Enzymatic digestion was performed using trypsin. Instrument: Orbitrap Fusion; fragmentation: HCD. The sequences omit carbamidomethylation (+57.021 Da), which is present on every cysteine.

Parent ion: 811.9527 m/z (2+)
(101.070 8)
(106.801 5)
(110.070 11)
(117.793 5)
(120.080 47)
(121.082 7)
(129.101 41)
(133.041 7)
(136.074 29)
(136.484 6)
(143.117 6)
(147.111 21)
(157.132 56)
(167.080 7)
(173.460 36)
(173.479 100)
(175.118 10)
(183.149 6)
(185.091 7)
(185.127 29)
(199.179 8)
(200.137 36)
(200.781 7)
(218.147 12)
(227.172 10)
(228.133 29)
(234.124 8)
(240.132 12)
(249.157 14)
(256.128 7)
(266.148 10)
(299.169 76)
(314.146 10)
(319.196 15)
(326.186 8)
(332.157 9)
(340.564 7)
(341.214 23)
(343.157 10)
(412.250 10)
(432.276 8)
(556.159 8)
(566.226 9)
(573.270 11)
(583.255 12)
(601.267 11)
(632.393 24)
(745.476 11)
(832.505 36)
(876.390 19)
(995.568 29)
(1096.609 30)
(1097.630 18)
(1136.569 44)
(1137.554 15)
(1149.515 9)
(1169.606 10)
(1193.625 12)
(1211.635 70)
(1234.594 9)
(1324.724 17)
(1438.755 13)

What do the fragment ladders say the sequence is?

Taking the precursor at m/z 811.9527 with its charge of 2+, we get a neutral mass of 1621.891 Da.

y series, read from the C-terminus, starting from water plus a proton (19.018):
y1 147.111: +128.093 = K
y2 218.147: +71.036 = A
y3 319.196: +101.049 = T
y4 432.276: +113.080 = L/I
y6 632.393: +200.117 = a mass that would fit L/I + S, or T + V
y7 745.476: +113.083 = L/I
y8 832.505: +87.029 = S
y9 995.568: +163.063 = Y
y10 1096.609: +101.041 = T
y11 1211.635: +115.026 = D
y12 1324.724: +113.089 = L/I
y13 1438.755: +114.031 = N
Last y -> MH+ (whole peptide): 184.14 = a gap of unknown composition

For the b series, read from the N-terminus and start from a proton (1.007):
b2 185.127: +184.120 = a mass that would fit A + L/I
b3 299.169: +114.042 = N
b4 412.250: +113.081 = L/I

The steps fix {184.120}NLDTYSL{200.117}LTAK, where a mass stands for residues that they leave open. Each L may be isoleucine.

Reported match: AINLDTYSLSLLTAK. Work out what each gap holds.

- AI: calculated 184.121, observed 184.120
- SL: calculated 200.116, observed 200.117
The whole peptide comes to 1621.893 Da, against 1621.891 measured.

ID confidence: secure, 99%
Fragment matches: 129.101 = y_1-H2O, 136.074 = Imm-Y, 147.111 = y_1, 157.132 = a_2, 185.127 = b_2, 199.179 = internal LL-CO, 200.137 = y_2-H2O, 218.147 = y_2, 227.172 = internal LL, 228.133 = internal IN, 299.169 = b_3, 319.196 = y_3, 341.214 = internal INL, 343.157 = internal NLD, 412.250 = b_4, 432.276 = y_4, 632.393 = y_6, 745.476 = y_7, 832.505 = y_8, 995.568 = y_9, 1096.609 = y_10, 1193.625 = y_11-H2O, 1211.635 = y_11, 1324.724 = y_12, 1438.755 = y_13